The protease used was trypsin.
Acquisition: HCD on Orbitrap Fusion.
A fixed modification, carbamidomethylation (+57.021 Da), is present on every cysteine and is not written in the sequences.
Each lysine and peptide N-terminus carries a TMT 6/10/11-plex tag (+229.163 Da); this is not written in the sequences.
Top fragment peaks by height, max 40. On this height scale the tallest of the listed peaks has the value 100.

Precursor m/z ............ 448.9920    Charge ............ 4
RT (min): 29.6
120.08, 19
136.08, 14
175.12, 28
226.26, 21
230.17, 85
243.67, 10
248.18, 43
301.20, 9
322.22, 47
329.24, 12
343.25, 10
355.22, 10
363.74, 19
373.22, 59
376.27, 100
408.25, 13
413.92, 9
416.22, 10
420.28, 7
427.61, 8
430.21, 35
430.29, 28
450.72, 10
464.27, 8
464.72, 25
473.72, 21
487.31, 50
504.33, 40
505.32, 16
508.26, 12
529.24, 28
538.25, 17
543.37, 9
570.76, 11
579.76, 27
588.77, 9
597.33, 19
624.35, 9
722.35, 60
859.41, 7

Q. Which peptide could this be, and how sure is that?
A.
  DYVDHSETLQK - 99%

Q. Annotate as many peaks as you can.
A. 376.27 = y1; 504.33 = y2; 508.26 = b2; 722.35 = b4; 859.41 = b5; 430.21 = b5 2+; 473.72 = b6 2+; 538.25 = b7 2+; 588.77 = b8 2+; 487.31 = y2-NH3; 464.72 = b6-H2O 2+; 529.24 = b7-H2O 2+; 579.76 = b8-H2O 2+; 136.08 = immonium Y; 230.17 = intact tag

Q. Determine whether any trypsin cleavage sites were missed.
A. It has none.

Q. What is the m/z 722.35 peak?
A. The ion b4 accounts for m/z 722.35: the first 4 residues (DYVD), charge 1+.